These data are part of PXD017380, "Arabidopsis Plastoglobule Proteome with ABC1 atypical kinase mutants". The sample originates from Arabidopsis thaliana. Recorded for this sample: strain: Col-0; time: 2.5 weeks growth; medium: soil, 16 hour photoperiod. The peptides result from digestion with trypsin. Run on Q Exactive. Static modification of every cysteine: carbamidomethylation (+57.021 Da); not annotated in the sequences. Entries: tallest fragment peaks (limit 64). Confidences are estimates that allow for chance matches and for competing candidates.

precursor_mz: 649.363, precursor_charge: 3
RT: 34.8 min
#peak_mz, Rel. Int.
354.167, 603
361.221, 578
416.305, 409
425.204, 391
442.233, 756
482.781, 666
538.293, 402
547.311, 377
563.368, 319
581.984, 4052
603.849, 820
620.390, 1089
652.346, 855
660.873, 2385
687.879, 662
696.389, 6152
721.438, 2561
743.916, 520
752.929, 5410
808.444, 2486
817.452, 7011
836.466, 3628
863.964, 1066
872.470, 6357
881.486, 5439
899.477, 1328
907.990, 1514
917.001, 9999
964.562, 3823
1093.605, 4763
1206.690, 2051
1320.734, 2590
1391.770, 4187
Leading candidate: IAQEIANLEKDTGFKLR (0.99)
Mods: none | Monoisotopic mass: 1945.0633 Da | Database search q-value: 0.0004 | Order not shown by the fragments: K15-R17
What each peak is: 361.221 is y6^2 | 416.305 is y3 | 425.204 is b4-NH3 | 442.233 is b4 | 482.781 is y8^2 | 538.293 is b5-NH3 | 547.311 is y9^2 | 563.368 is y4 | 603.849 is y10^2 | 620.390 is y5 | 660.873 is y11^2 | 687.879 is y12-NH3^2 | 696.389 is y12^2 | 721.438 is y6 | 752.929 is y13^2 | 808.444 is y14-H2O^2 | 817.452 is y14^2 | 836.466 is y7 | 872.470 is y15-H2O^2 | 881.486 is y15^2 | 907.990 is y16-H2O^2 | 917.001 is y16^2 | 964.562 is y8 | 1093.605 is y9 | 1206.690 is y10 | 1320.734 is y11 | 1391.770 is y12